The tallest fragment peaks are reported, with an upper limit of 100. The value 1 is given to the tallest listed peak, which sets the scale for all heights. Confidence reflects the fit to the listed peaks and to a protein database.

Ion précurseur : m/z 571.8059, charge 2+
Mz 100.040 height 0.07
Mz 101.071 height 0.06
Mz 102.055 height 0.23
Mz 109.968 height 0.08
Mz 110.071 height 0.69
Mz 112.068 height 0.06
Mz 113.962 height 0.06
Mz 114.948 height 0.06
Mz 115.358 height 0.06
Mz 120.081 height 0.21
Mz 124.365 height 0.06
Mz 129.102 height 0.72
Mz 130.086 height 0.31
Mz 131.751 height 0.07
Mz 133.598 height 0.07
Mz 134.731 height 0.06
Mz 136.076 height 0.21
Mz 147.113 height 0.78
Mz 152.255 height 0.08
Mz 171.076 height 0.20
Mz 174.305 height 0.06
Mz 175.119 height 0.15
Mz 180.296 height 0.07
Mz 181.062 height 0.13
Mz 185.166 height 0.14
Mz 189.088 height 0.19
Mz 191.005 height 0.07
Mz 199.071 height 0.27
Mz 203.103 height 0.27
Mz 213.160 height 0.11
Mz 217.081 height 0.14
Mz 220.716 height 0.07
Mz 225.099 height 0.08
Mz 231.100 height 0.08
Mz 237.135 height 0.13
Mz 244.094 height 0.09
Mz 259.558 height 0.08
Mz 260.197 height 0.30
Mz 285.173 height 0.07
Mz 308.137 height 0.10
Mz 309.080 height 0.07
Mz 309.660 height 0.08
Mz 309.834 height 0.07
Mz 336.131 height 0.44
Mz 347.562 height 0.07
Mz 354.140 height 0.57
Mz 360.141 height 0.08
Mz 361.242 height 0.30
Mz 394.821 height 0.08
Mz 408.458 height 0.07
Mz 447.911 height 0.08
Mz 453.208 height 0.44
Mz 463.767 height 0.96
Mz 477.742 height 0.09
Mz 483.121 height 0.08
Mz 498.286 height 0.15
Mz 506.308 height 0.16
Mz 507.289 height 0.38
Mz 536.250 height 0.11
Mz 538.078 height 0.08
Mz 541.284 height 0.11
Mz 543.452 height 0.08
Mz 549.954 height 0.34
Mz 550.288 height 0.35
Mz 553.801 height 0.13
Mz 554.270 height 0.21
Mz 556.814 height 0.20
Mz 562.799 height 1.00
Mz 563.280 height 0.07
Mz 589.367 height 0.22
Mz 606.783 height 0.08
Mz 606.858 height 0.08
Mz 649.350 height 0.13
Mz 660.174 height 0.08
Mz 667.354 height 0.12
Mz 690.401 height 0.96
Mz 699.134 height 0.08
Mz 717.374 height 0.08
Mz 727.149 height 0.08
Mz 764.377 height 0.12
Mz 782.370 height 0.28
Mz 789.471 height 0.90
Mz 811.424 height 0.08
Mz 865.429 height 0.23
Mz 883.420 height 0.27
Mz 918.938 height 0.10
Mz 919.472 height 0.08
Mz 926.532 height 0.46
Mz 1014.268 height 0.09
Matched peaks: 147.113 is y1 +K, 260.197 is y2 +L, 361.242 is y3 +T, 690.401 is y6 +TID, 789.471 is y7 +V, 926.532 is y8 +H, 463.767 is y8(2+), 507.289 is y9(2+) +S, 217.081 is b2 +[Acetyl]-SS, 354.140 is b3 +H, 453.208 is b4 +V, 782.370 is b7 +TID, 883.420 is b8 +T, 129.102 is y1-18, 130.086 is y1-17, 498.286 is y9-18(2+), 199.071 is b2-18, 336.131 is b3-18, 536.250 is b5-18, 102.055 is a1, 189.088 is a2, 562.799 is p-18(2+), 225.099 is int(SH), 237.135 is int(HV), 110.071 is H immonium
Proposed sequence: [Acetyl]-SSHVTIDTLK
Est. probability: 0.99
Modified residues: acetylation on the N-terminus
Theoretical neutral mass: 1141.5979 Da
Cleavages seen: 7 of 9
Source protein: Melanotransferrin (MELTF, P08582)
Taxon: Homo sapiens
Measured neutral mass: 1141.597 Da
Stretches of unproven order: T5-D7

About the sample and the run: The sample was prepared from Homo sapiens. Protease: trypsin. Precursors were fragmented using HCD.